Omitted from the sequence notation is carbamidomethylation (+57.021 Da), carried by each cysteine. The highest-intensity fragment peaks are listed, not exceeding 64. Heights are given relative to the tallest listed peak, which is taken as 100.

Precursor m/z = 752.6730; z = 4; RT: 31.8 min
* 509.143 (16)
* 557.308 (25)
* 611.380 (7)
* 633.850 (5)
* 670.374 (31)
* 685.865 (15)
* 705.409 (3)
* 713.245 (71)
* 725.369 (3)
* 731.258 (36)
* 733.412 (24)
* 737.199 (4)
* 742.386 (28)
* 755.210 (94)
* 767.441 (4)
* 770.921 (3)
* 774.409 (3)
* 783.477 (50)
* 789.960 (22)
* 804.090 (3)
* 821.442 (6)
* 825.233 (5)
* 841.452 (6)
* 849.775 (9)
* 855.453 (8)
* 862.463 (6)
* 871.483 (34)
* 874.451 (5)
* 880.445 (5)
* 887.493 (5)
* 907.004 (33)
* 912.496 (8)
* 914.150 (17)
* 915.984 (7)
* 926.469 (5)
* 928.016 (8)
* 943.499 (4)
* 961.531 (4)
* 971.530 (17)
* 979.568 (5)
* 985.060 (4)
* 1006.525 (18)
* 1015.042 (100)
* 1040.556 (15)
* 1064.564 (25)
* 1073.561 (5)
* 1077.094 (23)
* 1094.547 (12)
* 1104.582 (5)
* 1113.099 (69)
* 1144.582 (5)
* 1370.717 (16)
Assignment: ATGKIAQIPVSEAYLGRVINALANPIDGR - firm
Calculated monoisotopic mass: 3006.6615 Da
Backbone bonds with an ion: 14 of 28
Source protein: ATP synthase subunit alpha, chloroplastic (atpA, P56757)
Species: Arabidopsis thaliana
Neutral mass: 3006.663 Da
Stretches of unproven order: T2-I8, G16-V18, N20-A21, A23-N24, P25-R29
Assignments:
* 509.143 (16) (n/a)
* 557.308 (25) (y5)
* 611.380 (7) (n/a)
* 633.850 (5) (b13^2)
* 670.374 (31) (n/a)
* 685.865 (15) (n/a)
* 705.409 (3) (n/a)
* 713.245 (71) (n/a)
* 725.369 (3) (y7-NH3)
* 731.258 (36) (n/a)
* 733.412 (24) (y14^2)
* 737.199 (4) (n/a)
* 742.386 (28) (y7)
* 755.210 (94) (n/a)
* 767.441 (4) (n/a)
* 770.921 (3) (n/a)
* 774.409 (3) (n/a)
* 783.477 (50) (b8)
* 789.960 (22) (y15^2)
* 804.090 (3) (n/a)
* 821.442 (6) (n/a)
* 825.233 (5) (n/a)
* 841.452 (6) (n/a)
* 849.775 (9) (n/a)
* 855.453 (8) (y8)
* 862.463 (6) (n/a)
* 871.483 (34) (y16^2)
* 874.451 (5) (n/a)
* 880.445 (5) (n/a)
* 887.493 (5) (n/a)
* 907.004 (33) (y17^2)
* 912.496 (8) (n/a)
* 914.150 (17) (n/a)
* 915.984 (7) (n/a)
* 926.469 (5) (n/a)
* 928.016 (8) (b18^2)
* 943.499 (4) (n/a)
* 961.531 (4) (n/a)
* 971.530 (17) (y18^2)
* 979.568 (5) (y28^3)
* 985.060 (4) (n/a)
* 1006.525 (18) (y19-NH3^2)
* 1015.042 (100) (y19^2)
* 1040.556 (15) (y10)
* 1064.564 (25) (y20^2)
* 1073.561 (5) (n/a)
* 1077.094 (23) (b21^2)
* 1094.547 (12) (n/a)
* 1104.582 (5) (y21-NH3^2)
* 1113.099 (69) (y21^2)
* 1144.582 (5) (n/a)
* 1370.717 (16) (n/a)

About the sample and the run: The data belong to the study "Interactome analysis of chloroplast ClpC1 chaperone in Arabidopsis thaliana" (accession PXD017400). Taxon: Arabidopsis thaliana. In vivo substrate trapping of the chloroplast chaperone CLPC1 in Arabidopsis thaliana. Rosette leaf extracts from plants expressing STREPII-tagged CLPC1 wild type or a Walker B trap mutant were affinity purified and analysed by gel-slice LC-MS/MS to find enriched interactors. Conditions of this sample: material: rosette leaf, StrepTactin affinity eluate. The digesting enzyme was trypsin. These spectra were measured on Q Exactive.